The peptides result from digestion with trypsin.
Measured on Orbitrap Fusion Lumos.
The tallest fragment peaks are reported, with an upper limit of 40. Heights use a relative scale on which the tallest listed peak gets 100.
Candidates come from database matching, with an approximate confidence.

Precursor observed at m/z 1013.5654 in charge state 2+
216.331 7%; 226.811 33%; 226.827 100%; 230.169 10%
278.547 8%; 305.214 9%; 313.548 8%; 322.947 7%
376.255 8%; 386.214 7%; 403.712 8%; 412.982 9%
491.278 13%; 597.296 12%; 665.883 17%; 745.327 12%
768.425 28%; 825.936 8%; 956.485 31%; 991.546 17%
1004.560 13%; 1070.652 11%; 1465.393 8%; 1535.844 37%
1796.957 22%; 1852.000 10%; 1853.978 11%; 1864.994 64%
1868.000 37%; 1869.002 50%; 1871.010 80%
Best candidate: [TMTpro]-ADK[TMTpro]FPYVGTTYR (prob. 99%)
Modifications: a TMTpro tag on the N-terminus and a TMTpro tag on K3
Chemical formula: C82[13C]14H146N18[15N]4O25
Precursor mass error: -0.9 ppm
Matched intensity: 28%
Bond coverage: 6 of 11
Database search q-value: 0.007
Neutral mass: 2025.116 Da
Interpreted peaks:
mz,ion
305.214,cleaved tag
376.255,b1
491.278,b2
597.296,y5
665.883,b6++
768.425,y10++
825.936,y11++
956.485,y8
1004.560,precursor-H2O++
1070.652,b4
1535.844,y10
1852.000,b11